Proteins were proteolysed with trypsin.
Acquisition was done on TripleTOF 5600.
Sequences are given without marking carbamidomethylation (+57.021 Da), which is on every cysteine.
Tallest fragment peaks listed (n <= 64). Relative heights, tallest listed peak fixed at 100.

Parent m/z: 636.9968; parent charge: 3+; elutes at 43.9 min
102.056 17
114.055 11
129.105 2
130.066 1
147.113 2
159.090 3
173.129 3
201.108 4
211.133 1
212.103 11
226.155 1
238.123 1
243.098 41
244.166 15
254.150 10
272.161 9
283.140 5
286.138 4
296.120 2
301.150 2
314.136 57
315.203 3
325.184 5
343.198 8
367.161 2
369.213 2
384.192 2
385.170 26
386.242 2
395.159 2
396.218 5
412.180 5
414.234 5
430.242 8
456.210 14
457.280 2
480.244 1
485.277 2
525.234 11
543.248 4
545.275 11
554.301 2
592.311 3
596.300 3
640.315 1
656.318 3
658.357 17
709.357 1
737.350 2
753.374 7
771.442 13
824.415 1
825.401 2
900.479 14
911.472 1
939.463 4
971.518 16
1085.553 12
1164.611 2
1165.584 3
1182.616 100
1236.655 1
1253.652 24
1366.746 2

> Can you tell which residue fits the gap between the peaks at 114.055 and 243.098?
It works out to 129.043, which fits glutamate (E) (residue mass 129.043).

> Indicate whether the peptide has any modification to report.
Yes, it carries acetylation on the N-terminus.

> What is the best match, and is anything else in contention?
  (+42.01)-AEAAASLAPNAELLDWPK: very strong, 99%

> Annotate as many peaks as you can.
1182.62 -> y10; 314.14 -> b3; 243.10 -> b2; 385.17 -> b4; 1253.65 -> y11; 658.36 -> y5; 102.06 -> Imm-E; 971.52 -> y8; 244.17 -> y2; 456.21 -> b5; 900.48 -> y7; 771.44 -> y6; 1085.55 -> y9; 212.10 -> internal-PN; 525.23 -> b6-H2O; 545.28 -> y4; 114.06 -> b1; 254.15 -> internal-ASL-H2O; 272.16 -> internal-ASL; 343.20 -> internal-AASL; 430.24 -> y3; 412.18 -> internal-PNAE; 283.14 -> internal-APN; 543.25 -> b6; 286.14 -> a3; 1165.58 -> y10-NH3; 159.09 -> Imm-W; 656.32 -> b7; 301.15 -> internal-AAAS; 1366.75 -> y12; 367.16 -> b4-H2O; 369.21 -> internal-SLAP; 147.11 -> y1; 296.12 -> b3-H2O; 1164.61 -> y10-H2O; 709.36 -> b8-H2O; 824.42 -> b9; 226.16 -> y2-H2O

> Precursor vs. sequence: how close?
The m/z should be 636.9949 in theory, so the error is +3.0 ppm.

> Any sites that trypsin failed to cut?
It has none.